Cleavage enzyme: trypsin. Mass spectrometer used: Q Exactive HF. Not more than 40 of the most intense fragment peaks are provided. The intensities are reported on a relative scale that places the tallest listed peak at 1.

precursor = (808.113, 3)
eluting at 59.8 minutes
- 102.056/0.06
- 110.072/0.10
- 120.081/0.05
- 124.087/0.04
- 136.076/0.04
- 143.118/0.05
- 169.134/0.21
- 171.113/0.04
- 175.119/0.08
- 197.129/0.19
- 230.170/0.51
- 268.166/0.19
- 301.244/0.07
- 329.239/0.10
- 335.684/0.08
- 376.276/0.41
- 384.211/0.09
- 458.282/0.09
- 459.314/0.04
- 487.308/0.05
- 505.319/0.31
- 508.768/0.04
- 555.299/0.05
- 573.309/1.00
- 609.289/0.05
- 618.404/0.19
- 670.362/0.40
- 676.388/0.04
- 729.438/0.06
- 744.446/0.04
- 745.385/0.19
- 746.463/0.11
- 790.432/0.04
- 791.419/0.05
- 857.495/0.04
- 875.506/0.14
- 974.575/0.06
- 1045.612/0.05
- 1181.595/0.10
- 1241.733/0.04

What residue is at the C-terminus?
The residue is lysine (K).

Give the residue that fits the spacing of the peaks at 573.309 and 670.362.
Spacing 97.053 -> proline (P), residue mass 97.053.

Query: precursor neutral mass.
Take the m/z, subtract 1.00728, multiply what remains by 3, and you get 2421.317 Da.

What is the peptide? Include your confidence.
[+229.1629]-VEDPPPSTEPVAVEQLEK[+229.1629]
Estimated confidence: 99%

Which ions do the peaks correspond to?
y1 (376.276), y2 (505.319), y3 (618.404), y4 (746.463), y5 (875.506), y6 (974.575), y7 (1045.612), y9 (1241.733), b1 (329.239), b2 (458.282), b3 (573.309), b4 (670.362), b9 (1181.595), y2-H2O (487.308), y4-NH3 (729.438), y5-H2O (857.495), b3-H2O (555.299), a1 (301.244), int. VA-CO (143.118), int. PV-CO (169.134), int. VA (171.113), int. PV (197.129), int. PVA (268.166), int. PPPSTE (609.289), E immonium (102.056), cleaved tag (230.170)

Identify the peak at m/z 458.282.
m/z 458.282 is assigned as b2, that is, the first 2 residues (VE), charge 1+.

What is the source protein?
Nitric oxide synthase 3 (Nos3, P70313), residues 816 to 833.

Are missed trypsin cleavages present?
Missed sites: 0.